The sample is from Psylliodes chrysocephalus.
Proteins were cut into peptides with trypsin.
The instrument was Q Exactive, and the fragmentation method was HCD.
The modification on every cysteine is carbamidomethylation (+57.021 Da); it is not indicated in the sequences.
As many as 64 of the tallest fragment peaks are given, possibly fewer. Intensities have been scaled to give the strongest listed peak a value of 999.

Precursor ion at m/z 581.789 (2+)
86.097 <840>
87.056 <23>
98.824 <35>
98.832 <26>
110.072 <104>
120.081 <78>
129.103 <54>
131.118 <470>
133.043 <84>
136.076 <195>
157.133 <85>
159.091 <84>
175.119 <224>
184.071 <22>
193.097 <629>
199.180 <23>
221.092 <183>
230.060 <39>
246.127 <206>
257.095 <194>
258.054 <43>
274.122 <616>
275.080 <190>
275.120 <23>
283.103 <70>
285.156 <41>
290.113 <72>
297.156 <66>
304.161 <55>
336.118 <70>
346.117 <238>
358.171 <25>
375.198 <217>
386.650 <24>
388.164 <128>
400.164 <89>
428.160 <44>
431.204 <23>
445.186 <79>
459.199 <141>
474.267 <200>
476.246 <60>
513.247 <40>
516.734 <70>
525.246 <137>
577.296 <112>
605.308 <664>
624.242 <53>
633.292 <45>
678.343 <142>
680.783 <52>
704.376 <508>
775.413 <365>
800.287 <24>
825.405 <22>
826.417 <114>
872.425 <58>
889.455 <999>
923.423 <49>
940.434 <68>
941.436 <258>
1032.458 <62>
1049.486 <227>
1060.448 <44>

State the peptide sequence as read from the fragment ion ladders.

Precursor m/z = 581.789, charge = 2+, neutral mass = 1161.563 Da.

The y series is read from the C-terminus and starts from water plus a proton (19.018):
y1 175.119: +156.101 = R
y2 304.161: +129.042 = E
y3 375.198: +71.037 = A
y4 474.267: +99.069 = V
y5 605.308: +131.041 = M
y6 704.376: +99.068 = V
y7 775.413: +71.037 = A
y8 889.455: +114.042 = N
y9 1049.486: +160.031 = C(+57.02)
Going from the last y ion to the whole peptide (MH+): 113.08 = L/I

The b ladder begins at 1.007 (a proton) and is read from the N-terminus:
b2 274.122: +273.115 = perhaps C(+57.02) + L/I, or S + W (order unknown)
b3 388.164: +114.042 = N
b4 459.199: +71.035 = A

The match is the peptide ICNAVMVAER. Its calculated mass is 1161.563 Da. The steps do not tell L from I, so the letters chosen there are not shown by the ladders.

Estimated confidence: high
Fragment assignments:
889.46: y8
86.10: imm(L/I)
605.31: y5
274.12: b2
704.38: y6
775.41: y7
346.12: int. CNA
1049.49: y9
175.12: y1
375.20: y3
246.13: a2
474.27: y4
275.08: int. CN
459.20: b4
525.25: y9^2
388.16: b3
133.04: imm(C(cam))
445.19: int. CNAV
516.73: y9-NH3^2
1032.46: y9-NH3
872.43: y8-NH3
304.16: y2
285.16: int. NAV
358.17: y3-NH3
87.06: imm(N)
431.20: a4